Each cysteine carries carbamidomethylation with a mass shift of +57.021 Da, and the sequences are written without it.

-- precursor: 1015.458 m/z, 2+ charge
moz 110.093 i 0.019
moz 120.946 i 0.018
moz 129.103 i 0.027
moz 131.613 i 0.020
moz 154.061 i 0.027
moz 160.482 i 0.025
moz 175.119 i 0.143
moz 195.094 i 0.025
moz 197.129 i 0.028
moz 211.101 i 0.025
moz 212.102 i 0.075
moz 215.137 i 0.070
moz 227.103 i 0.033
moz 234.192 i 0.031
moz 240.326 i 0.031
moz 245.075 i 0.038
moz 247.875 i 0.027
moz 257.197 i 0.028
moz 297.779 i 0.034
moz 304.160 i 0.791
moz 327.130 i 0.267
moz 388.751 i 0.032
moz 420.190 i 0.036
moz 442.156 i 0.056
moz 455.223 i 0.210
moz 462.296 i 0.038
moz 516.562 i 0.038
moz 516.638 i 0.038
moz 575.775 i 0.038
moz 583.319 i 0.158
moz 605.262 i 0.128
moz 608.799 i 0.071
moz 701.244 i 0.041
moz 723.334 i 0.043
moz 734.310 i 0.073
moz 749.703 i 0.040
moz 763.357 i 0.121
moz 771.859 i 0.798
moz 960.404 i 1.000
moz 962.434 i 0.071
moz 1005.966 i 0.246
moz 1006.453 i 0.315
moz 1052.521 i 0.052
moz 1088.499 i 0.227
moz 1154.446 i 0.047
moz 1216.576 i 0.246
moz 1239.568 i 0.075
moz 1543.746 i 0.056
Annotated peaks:
- y(1) +R, 175.119
- y(2) +E, 304.160
- y(4) +WD, 605.262
- y(5) +E, 734.310
- y(7) +PE, 960.404
- y(8) +K, 1088.499
- y(9)²⁺ +K, 608.799
- y(11)²⁺ +ND, 723.334
- y(12)²⁺ +P, 771.859
- a(2), 215.137
- parent-NH3²⁺, 1006.453
- PN internal, 212.102
- PE internal, 227.103
- ED internal, 245.075
- KK internal, 257.197
- DPN internal, 327.130
- DPND internal, 442.156
- PNDK internal, 455.223
- PNDKK internal, 583.319
Match: EIEDPNDKKPEEWDER selected as M+1, fairly confident
PTMs: none
Share of listed intensity explained: 74%
Cleavages seen: 9 of 15
Source protein: Calmegin (CLGN, O14967)
Protein's organism: Homo sapiens
Neutral mass: 2028.901 Da (M+1 peak)
Order taken from the database: E1-D4, N6-D7, P10-E11, W13-D14

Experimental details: Taxonomy: Homo sapiens. Peptides were produced with trypsin as the protease. The data were collected using HCD fragmentation.